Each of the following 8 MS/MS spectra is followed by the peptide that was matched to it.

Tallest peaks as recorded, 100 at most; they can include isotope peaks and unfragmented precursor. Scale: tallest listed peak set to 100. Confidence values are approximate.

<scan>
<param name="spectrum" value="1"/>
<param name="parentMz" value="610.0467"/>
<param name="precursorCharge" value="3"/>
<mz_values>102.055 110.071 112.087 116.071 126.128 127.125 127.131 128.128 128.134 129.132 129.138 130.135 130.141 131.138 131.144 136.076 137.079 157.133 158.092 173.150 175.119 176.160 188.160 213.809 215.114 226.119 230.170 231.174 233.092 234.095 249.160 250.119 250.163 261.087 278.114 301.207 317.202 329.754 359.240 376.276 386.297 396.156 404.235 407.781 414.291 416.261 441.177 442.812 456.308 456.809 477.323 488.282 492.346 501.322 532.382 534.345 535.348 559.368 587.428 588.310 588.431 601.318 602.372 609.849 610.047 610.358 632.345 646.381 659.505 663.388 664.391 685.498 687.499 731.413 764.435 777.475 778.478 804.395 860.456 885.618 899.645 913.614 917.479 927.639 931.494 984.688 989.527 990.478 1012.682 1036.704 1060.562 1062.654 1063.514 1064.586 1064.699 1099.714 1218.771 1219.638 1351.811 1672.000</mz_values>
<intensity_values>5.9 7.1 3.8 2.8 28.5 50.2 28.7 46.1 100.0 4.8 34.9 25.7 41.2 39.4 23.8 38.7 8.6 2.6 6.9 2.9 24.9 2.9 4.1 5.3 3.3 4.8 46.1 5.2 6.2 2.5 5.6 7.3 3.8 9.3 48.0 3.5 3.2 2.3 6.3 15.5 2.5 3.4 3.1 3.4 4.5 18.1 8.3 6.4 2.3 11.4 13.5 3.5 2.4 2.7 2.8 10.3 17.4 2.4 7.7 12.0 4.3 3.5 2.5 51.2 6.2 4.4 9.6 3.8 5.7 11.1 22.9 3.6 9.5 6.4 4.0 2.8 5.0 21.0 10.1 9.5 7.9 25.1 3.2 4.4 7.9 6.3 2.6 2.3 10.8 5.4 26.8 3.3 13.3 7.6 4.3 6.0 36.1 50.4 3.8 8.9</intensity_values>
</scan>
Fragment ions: 110.071 -> imm H; 126.128 -> reporter ion; 127.125 -> reporter ion; 127.131 -> reporter ion; 128.128 -> reporter ion; 128.134 -> reporter ion; 129.132 -> reporter ion; 129.138 -> reporter ion; 130.135 -> reporter ion; 130.141 -> reporter ion; 131.138 -> reporter ion; 131.144 -> reporter ion; 230.170 -> tag ion; 231.174 -> tag ion iso1; 376.276 -> y(1); 407.781 -> b(4)^2; 477.323 -> y(2); 610.047 -> precursor^3; 663.388 -> y(4); 764.435 -> y(5); 899.645 -> a(5); 927.639 -> b(5); 1036.704 -> a(6); 1064.699 -> b(6); 1218.771 -> b(8)-H2O; 1351.811 -> b(9)
Best candidate: [TMT6plex]-IK[TMT6plex]GGIHTADTK[TMT6plex]
How sure: 0.90
Chemical formula: C73[13C]12H145N18[15N]3O22
Precursor mass error: -0.2 ppm
Protein's organism: Homo sapiens

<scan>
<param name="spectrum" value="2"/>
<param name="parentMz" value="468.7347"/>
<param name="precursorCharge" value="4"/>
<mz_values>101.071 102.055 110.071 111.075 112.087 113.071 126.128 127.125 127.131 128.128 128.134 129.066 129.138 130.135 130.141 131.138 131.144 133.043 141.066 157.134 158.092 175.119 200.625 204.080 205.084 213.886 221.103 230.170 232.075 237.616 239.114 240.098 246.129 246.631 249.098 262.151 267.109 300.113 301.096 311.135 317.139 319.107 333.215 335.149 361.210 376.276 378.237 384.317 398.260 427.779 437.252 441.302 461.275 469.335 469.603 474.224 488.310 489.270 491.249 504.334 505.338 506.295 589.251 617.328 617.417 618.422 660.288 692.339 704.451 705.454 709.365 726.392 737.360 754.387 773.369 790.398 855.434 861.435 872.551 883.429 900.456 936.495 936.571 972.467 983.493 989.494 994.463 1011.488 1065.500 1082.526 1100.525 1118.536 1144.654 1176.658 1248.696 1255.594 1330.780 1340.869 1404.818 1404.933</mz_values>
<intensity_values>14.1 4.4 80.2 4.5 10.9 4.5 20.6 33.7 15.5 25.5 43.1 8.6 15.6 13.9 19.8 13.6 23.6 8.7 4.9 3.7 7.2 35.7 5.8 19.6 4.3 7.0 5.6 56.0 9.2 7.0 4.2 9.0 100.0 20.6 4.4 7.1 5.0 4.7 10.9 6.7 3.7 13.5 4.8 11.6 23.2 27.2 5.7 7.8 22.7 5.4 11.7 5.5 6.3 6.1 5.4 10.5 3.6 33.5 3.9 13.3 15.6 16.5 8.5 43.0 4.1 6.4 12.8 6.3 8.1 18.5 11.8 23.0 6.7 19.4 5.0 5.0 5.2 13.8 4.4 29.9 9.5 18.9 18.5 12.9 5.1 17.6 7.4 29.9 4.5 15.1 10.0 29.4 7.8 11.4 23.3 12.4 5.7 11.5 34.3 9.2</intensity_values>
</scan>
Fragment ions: 101.071 -> imm Q; 102.055 -> imm E; 110.071 -> imm H; 111.075 -> imm H iso1; 112.087 -> imm R-NH3; 126.128 -> reporter ion; 127.125 -> reporter ion; 127.131 -> reporter ion; 128.128 -> reporter ion; 128.134 -> reporter ion; 129.138 -> reporter ion; 130.135 -> reporter ion; 130.141 -> reporter ion; 131.138 -> reporter ion; 131.144 -> reporter ion; 133.043 -> imm C(cam); 158.092 -> y(1)-NH3; 175.119 -> y(1); 230.170 -> tag ion; 237.616 -> y(3)-NH3^2; 239.114 -> internal HE-CO; 246.129 -> y(3)^2; 246.631 -> y(3)^2 iso1; 249.098 -> internal HE-H2O; 267.109 -> internal HE; 317.139 -> internal C[Carbamidomethyl]R; 333.215 -> a(1); 361.210 -> b(1); 461.275 -> a(2); 474.224 -> y(3)-NH3; 489.270 -> b(2); 491.249 -> y(3); 589.251 -> y(4)-NH3; 617.328 -> b(3); 660.288 -> y(5)-NH3; 726.392 -> a(4); 737.360 -> b(4)-NH3; 754.387 -> b(4); 773.369 -> y(6)-NH3; 790.398 -> y(6); 855.434 -> a(5); 861.435 -> y(7); 883.429 -> b(5); 972.467 -> y(8)-NH3; 983.493 -> a(6); 989.494 -> y(8); 994.463 -> b(6)-NH3; 1011.488 -> b(6); 1065.500 -> b(7)-NH3; 1082.526 -> b(7); 1100.525 -> y(9)-H2O; 1118.536 -> y(9); 1255.594 -> y(10)
Best candidate: [TMT6plex]-MQQHEQALADC[Carbamidomethyl]RR
How sure: 0.99
Chemical formula: C72[13C]4H127N26[15N]O24S2
Precursor mass error: +0.2 ppm
Protein's organism: Homo sapiens

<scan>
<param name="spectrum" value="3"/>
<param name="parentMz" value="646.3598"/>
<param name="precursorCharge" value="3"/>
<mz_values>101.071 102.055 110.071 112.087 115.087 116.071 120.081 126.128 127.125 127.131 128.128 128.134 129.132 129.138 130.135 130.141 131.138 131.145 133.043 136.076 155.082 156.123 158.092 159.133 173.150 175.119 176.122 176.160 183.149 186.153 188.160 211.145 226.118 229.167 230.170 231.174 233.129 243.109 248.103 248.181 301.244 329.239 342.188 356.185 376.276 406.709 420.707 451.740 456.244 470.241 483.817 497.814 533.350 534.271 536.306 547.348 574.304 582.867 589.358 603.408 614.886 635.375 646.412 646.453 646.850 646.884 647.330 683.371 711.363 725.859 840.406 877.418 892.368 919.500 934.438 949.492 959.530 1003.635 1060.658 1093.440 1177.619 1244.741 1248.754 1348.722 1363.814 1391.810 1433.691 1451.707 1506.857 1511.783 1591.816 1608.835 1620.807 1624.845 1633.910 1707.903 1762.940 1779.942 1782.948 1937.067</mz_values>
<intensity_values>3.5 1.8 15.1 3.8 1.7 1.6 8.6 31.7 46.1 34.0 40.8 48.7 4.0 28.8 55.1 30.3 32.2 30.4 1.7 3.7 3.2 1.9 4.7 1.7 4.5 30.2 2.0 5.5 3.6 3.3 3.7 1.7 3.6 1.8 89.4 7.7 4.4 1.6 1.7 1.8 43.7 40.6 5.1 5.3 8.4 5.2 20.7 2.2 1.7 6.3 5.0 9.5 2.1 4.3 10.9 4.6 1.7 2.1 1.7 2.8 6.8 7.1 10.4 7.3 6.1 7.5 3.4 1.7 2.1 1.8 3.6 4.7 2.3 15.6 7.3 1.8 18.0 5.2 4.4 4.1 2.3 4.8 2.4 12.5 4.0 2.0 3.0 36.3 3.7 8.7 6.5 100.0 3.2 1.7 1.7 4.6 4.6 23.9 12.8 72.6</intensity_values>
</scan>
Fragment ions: 101.071 -> imm Q; 102.055 -> imm E; 112.087 -> imm R-NH3; 120.081 -> imm F; 126.128 -> reporter ion; 127.125 -> reporter ion; 127.131 -> reporter ion; 128.128 -> reporter ion; 128.134 -> reporter ion; 129.132 -> reporter ion; 129.138 -> reporter ion; 130.135 -> reporter ion; 130.141 -> reporter ion; 131.138 -> reporter ion; 131.145 -> reporter ion; 136.076 -> imm Y; 158.092 -> y(1)-NH3; 175.119 -> y(1); 176.122 -> y(1) iso1; 230.170 -> tag ion; 231.174 -> tag ion iso1; 301.244 -> a(1); 329.239 -> b(1); 589.358 -> b(3); 635.375 -> internal YGK[TMT6plex]G; 877.418 -> y(7); 934.438 -> y(8); 1003.635 -> b(5); 1060.658 -> b(6); 1244.741 -> b(8); 1348.722 -> y(10); 1363.814 -> a(9); 1391.810 -> b(9); 1511.783 -> y(11); 1591.816 -> y(12)-NH3; 1608.835 -> y(12); 1633.910 -> b(11); 1762.940 -> b(12); 1937.067 -> precursor
Best candidate: [TMT6plex]-VPYGK[TMT6plex]GPSFNQER
How sure: 0.99
Chemical formula: C82[13C]8H139N21[15N]2O24
Precursor mass error: +0.2 ppm
Protein's organism: Homo sapiens

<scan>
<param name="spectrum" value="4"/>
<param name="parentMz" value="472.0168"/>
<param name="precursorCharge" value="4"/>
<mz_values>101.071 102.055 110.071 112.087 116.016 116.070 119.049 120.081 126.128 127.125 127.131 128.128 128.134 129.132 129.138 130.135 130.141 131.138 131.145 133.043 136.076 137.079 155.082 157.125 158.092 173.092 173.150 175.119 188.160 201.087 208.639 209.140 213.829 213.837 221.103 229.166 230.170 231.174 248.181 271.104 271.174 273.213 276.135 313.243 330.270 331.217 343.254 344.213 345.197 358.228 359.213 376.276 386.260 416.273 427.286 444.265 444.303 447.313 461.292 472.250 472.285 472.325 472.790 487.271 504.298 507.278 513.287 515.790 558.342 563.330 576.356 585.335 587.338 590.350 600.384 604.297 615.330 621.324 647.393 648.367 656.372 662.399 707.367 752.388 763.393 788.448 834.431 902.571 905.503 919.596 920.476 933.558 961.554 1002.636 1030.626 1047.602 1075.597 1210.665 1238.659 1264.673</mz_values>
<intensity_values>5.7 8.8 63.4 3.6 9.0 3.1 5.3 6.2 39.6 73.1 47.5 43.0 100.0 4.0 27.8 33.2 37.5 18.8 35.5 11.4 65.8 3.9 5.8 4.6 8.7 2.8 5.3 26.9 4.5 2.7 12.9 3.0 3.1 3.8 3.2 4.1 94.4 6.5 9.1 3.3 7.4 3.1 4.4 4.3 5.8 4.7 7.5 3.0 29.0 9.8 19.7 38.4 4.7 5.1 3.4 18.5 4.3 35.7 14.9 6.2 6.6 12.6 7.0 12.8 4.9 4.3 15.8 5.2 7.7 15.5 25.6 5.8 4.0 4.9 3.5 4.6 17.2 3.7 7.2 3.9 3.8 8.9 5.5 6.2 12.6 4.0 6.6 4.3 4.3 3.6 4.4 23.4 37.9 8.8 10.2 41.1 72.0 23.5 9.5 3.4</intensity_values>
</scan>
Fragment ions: 102.055 -> imm E; 126.128 -> reporter ion; 127.125 -> reporter ion; 127.131 -> reporter ion; 128.128 -> reporter ion; 128.134 -> reporter ion; 129.132 -> reporter ion; 129.138 -> reporter ion; 130.135 -> reporter ion; 130.141 -> reporter ion; 131.138 -> reporter ion; 131.145 -> reporter ion; 133.043 -> imm C(cam); 136.076 -> imm Y; 137.079 -> imm Y iso1; 230.170 -> tag ion; 231.174 -> tag ion iso1; 345.197 -> b(1); 376.276 -> y(1); 416.273 -> a(2); 444.265 -> b(2); 447.313 -> y(2); 558.342 -> y(3)-H2O; 576.356 -> y(3); 604.297 -> b(3); 647.393 -> y(4); 933.558 -> a(4); 961.554 -> b(4); 1047.602 -> a(5); 1075.597 -> b(5); 1210.665 -> a(6); 1238.659 -> b(6)
Best candidate: [TMT6plex]-DVC[Carbamidomethyl]K[TMT6plex]NYAEAK[TMT6plex]
How sure: 0.99
Chemical formula: C74[13C]12H140N17[15N]3O24S
Precursor mass error: -0.1 ppm
Protein's organism: Homo sapiens

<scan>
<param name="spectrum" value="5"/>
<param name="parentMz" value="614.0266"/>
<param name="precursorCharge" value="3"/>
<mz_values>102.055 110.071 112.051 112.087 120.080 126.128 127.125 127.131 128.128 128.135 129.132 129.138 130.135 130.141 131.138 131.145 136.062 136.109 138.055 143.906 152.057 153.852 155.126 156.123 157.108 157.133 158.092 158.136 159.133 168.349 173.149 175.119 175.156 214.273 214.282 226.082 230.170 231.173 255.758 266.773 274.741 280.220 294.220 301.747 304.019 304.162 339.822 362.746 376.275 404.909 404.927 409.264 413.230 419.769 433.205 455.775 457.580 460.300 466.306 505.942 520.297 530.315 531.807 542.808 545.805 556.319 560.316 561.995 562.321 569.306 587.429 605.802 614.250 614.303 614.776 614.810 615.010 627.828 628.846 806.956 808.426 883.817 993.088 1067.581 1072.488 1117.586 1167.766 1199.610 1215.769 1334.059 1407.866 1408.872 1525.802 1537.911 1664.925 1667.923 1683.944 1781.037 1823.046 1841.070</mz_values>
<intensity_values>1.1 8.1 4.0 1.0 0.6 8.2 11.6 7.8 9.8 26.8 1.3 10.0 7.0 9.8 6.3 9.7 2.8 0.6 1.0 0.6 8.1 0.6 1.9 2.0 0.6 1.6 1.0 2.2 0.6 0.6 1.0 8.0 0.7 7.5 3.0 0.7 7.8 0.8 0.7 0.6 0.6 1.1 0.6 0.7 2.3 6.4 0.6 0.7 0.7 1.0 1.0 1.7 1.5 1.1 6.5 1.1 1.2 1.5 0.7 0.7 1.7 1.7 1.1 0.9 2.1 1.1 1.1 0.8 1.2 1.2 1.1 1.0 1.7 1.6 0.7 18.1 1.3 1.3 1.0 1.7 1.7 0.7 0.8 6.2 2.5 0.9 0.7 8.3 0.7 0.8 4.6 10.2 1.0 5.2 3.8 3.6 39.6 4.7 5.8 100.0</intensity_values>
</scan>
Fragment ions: 102.055 -> imm E; 110.071 -> imm H; 112.087 -> imm R-NH3; 126.128 -> reporter ion; 127.125 -> reporter ion; 127.131 -> reporter ion; 128.128 -> reporter ion; 128.135 -> reporter ion; 129.132 -> reporter ion; 129.138 -> reporter ion; 130.135 -> reporter ion; 130.141 -> reporter ion; 131.138 -> reporter ion; 131.145 -> reporter ion; 157.108 -> y(1)-H2O; 158.092 -> y(1)-NH3; 175.119 -> y(1); 230.170 -> tag ion; 231.173 -> tag ion iso1; 294.220 -> b(1)^2; 304.162 -> y(2); 362.746 -> b(2)^2; 419.769 -> b(4)^2; 433.205 -> y(3); 587.429 -> b(1); 1407.866 -> b(7)
Best candidate: [TMT6plex]-K[TMT6plex]HGGPK[TMT6plex]DEER
How sure: 0.90
Chemical formula: C71[13C]12H137N20[15N]3O23
Precursor mass error: +0.5 ppm
Protein's organism: Homo sapiens

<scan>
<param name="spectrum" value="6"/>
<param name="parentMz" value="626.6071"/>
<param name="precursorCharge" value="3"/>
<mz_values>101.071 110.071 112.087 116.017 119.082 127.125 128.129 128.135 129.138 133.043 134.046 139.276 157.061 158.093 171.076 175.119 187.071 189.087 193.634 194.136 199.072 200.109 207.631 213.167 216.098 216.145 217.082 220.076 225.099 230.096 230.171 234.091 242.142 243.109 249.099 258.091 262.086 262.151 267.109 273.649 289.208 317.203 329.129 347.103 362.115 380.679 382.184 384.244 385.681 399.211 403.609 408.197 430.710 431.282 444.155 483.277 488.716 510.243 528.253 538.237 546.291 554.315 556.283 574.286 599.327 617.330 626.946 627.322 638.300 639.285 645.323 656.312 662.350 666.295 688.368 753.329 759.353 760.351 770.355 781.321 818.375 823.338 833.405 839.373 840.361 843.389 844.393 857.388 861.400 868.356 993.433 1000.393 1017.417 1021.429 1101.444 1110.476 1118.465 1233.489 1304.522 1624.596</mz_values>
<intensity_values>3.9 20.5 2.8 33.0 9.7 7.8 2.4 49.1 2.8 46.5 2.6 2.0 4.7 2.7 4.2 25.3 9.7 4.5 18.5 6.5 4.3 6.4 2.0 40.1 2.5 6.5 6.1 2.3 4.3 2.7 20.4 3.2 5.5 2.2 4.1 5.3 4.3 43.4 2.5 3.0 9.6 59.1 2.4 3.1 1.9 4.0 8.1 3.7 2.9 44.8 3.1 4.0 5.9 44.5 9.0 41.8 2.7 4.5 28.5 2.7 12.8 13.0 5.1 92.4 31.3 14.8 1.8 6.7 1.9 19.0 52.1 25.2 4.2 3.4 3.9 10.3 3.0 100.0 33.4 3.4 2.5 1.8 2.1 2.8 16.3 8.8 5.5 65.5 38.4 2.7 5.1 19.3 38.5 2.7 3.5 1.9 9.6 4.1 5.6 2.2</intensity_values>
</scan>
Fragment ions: 101.071 -> imm Q; 110.071 -> imm H; 112.087 -> imm R-NH3; 127.125 -> reporter ion; 128.129 -> reporter ion; 128.135 -> reporter ion; 129.138 -> reporter ion; 133.043 -> imm C(cam); 134.046 -> imm C(cam) iso1; 158.093 -> y(1)-NH3; 175.119 -> y(1); 187.071 -> internal AD; 189.087 -> internal DT-CO; 199.072 -> internal DT-H2O; 200.109 -> y(3)^2; 217.082 -> internal DT; 225.099 -> internal HS; 230.096 -> internal PC[Carbamidomethyl]-CO; 230.171 -> tag ion; 234.091 -> internal TC[Carbamidomethyl]-CO; 243.109 -> internal NQ; 249.099 -> internal EH-H2O; 258.091 -> internal PC[Carbamidomethyl]; 262.086 -> internal TC[Carbamidomethyl]; 262.151 -> y(2); 267.109 -> internal EH; 289.208 -> a(1); 317.203 -> b(1); 329.129 -> internal PC[Carbamidomethyl]A; 347.103 -> internal C[Carbamidomethyl]AD; 362.115 -> internal C[Carbamidomethyl]SN; 382.184 -> y(3)-NH3; 385.681 -> y(6)^2; 399.211 -> y(3); 444.155 -> internal PC[Carbamidomethyl]AD; 510.243 -> y(4)-H2O; 528.253 -> y(4); 546.291 -> a(3); 574.286 -> b(3); 617.330 -> a(4); 638.300 -> y(5)-H2O; 639.285 -> y(5)-NH3; 645.323 -> b(4); 656.312 -> y(5); 753.329 -> y(6)-NH3; 760.351 -> b(5); 770.355 -> y(6); 833.405 -> a(6); 839.373 -> y(7)-H2O; 840.361 -> y(7)-NH3; 843.389 -> b(6)-H2O; 844.393 -> b(6)-H2O iso1; 857.388 -> y(7); 861.400 -> b(6); 993.433 -> a(7); 1000.393 -> y(8)-NH3; 1017.417 -> y(8); 1021.429 -> b(7); 1101.444 -> y(9)-NH3; 1118.465 -> y(9); 1233.489 -> y(10); 1304.522 -> y(11)
Best candidate: [TMT6plex]-SPC[Carbamidomethyl]ADTC[Carbamidomethyl]SNQEHSR
How sure: 0.99
Chemical formula: C69[13C]4H117N24[15N]O29S2
Precursor mass error: -0.0 ppm
Protein's organism: Homo sapiens

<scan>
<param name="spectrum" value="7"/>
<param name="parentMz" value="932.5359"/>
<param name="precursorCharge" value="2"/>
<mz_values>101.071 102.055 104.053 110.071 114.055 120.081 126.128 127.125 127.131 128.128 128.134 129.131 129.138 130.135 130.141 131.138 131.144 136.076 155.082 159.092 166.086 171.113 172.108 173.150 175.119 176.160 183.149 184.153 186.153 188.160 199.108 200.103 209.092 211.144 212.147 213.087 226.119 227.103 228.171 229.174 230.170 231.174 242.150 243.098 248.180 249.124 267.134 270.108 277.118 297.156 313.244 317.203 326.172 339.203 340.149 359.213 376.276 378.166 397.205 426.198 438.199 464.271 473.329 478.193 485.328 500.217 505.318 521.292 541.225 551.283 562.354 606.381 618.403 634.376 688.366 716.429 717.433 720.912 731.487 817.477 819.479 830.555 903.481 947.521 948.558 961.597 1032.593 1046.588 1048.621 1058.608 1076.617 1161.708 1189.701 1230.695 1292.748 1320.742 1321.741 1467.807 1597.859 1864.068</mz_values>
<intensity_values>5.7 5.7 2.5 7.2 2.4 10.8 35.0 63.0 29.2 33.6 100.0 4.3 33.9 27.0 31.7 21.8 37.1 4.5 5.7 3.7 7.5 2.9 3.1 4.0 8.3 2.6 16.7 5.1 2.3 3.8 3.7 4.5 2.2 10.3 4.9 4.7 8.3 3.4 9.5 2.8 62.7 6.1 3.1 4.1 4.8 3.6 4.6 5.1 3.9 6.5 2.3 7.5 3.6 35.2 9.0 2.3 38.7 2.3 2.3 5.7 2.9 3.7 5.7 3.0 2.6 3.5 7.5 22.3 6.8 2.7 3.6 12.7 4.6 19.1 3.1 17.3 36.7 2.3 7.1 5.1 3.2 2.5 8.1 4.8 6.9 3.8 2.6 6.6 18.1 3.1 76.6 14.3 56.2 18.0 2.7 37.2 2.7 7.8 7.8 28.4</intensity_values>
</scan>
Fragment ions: 102.055 -> imm E; 104.053 -> imm M; 120.081 -> imm F; 126.128 -> reporter ion; 127.125 -> reporter ion; 127.131 -> reporter ion; 128.128 -> reporter ion; 128.134 -> reporter ion; 129.131 -> reporter ion; 129.138 -> reporter ion; 130.135 -> reporter ion; 130.141 -> reporter ion; 131.138 -> reporter ion; 131.144 -> reporter ion; 230.170 -> tag ion; 231.174 -> tag ion iso1; 270.108 -> internal PGD; 317.203 -> b(1); 376.276 -> y(1); 464.271 -> b(2); 500.217 -> internal PGDMV; 505.318 -> y(2); 521.292 -> b(3); 606.381 -> a(4); 618.403 -> y(3); 634.376 -> b(4); 731.487 -> y(4); 830.555 -> y(5); 903.481 -> b(7); 961.597 -> y(6); 1058.608 -> y(7)-H2O; 1076.617 -> y(7); 1230.695 -> y(9); 1864.068 -> precursor
Best candidate: [TMT6plex]-SFGLPGDMVLLEK[TMT6plex]
How sure: 0.99
Chemical formula: C80[13C]8H144N16[15N]2O23S
Precursor mass error: -0.5 ppm
Protein's organism: Homo sapiens

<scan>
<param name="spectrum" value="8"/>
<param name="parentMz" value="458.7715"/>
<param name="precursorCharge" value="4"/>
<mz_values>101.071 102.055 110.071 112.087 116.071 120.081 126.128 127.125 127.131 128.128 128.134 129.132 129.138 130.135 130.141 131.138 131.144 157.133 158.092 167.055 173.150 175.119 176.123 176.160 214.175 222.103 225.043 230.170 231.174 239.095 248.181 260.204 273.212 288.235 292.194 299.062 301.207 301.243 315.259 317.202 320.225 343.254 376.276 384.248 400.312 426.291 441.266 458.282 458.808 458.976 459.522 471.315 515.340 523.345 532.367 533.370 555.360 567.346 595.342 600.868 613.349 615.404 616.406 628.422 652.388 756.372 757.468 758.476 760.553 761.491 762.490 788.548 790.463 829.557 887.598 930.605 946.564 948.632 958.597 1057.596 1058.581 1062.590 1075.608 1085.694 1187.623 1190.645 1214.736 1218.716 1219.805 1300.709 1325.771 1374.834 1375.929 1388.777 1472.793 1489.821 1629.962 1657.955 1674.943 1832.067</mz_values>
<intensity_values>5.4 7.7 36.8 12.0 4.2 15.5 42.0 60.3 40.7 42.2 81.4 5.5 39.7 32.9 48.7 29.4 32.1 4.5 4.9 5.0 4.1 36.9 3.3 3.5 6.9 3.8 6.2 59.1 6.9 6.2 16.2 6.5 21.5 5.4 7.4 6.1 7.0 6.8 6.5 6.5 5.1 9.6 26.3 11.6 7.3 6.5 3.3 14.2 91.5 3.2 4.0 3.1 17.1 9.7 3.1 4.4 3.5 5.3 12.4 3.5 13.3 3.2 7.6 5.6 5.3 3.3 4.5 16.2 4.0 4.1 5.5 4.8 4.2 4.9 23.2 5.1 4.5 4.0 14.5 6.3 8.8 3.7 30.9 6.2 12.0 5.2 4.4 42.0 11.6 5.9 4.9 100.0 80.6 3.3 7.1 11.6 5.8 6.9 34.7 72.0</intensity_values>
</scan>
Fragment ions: 102.055 -> imm E; 112.087 -> imm R-NH3; 126.128 -> reporter ion; 127.125 -> reporter ion; 127.131 -> reporter ion; 128.128 -> reporter ion; 128.134 -> reporter ion; 129.132 -> reporter ion; 129.138 -> reporter ion; 130.135 -> reporter ion; 130.141 -> reporter ion; 131.138 -> reporter ion; 131.144 -> reporter ion; 158.092 -> y(1)-NH3; 175.119 -> y(1); 176.123 -> y(1) iso1; 230.170 -> tag ion; 231.174 -> tag ion iso1; 315.259 -> a(1); 343.254 -> b(1); 426.291 -> b(2)-H2O; 515.340 -> b(3); 628.422 -> b(4); 757.468 -> b(5); 790.463 -> y(4); 946.564 -> y(5); 1057.596 -> y(6)-H2O; 1058.581 -> y(6)-NH3; 1075.608 -> y(6); 1187.623 -> y(7)-NH3; 1300.709 -> y(8)-NH3; 1388.777 -> y(9); 1472.793 -> y(10)-NH3; 1489.821 -> y(10); 1629.962 -> a(10); 1657.955 -> b(10); 1832.067 -> precursor
Best candidate: [TMT6plex]-LTALEEREK[TMT6plex]ER
How sure: 0.99
Chemical formula: C73[13C]8H140N20[15N]2O25
Precursor mass error: -0.0 ppm
Protein's organism: Homo sapiens

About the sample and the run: The origin of the sample is Homo sapiens. The digestion used trypsin. What were the spectra measured on? Q Exactive HF-X. Note that fragments of known charge are reported as if singly charged.